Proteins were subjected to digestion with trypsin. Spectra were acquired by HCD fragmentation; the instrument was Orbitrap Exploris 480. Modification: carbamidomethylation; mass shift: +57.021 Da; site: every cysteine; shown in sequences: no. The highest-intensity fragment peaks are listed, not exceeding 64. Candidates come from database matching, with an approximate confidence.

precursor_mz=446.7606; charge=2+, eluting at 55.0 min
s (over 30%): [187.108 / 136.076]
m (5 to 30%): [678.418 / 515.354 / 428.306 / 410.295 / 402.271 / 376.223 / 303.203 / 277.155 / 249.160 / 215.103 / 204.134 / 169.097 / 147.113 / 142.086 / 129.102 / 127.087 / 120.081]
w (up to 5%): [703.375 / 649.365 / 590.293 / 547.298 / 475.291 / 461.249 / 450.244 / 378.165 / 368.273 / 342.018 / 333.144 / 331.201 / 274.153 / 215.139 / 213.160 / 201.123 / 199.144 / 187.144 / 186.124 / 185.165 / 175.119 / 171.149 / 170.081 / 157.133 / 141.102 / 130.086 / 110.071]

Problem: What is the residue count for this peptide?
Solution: It has 8 residues.

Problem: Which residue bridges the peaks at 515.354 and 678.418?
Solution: Gap of 163.064 observed, consistent with residue mass 163.063 for tyrosine (Y).

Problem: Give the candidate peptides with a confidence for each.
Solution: {"DVYIVVGK": "firm"}

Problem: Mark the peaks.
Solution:
- 129.102: y1-H2O
- 130.086: y1-NH3
- 136.076: imm. Y
- 147.113: y1
- 171.149: internal VV-CO
- 185.165: internal IV-CO
- 186.124: y2-H2O
- 187.108: a2
- 199.144: internal VV
- 204.134: y2
- 213.160: internal IV
- 215.103: b2
- 249.160: internal YI-CO
- 277.155: internal YI
- 303.203: y3
- 331.201: y6-NH3²⁺
- 376.223: internal VYI
- 378.165: b3
- 402.271: y4
- 475.291: internal VYIV
- 515.354: y5
- 678.418: y6

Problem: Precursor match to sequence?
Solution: Against the calculated m/z of 446.7606, the error is +0.1 ppm.

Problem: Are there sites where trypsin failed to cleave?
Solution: No missed cleavages.

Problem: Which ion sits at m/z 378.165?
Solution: The peak at m/z 378.165 is the ion b3, which here means the first 3 residues (DVY), charge 1+.

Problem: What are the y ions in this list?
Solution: y1, y2, y3, y4, y5 and y6.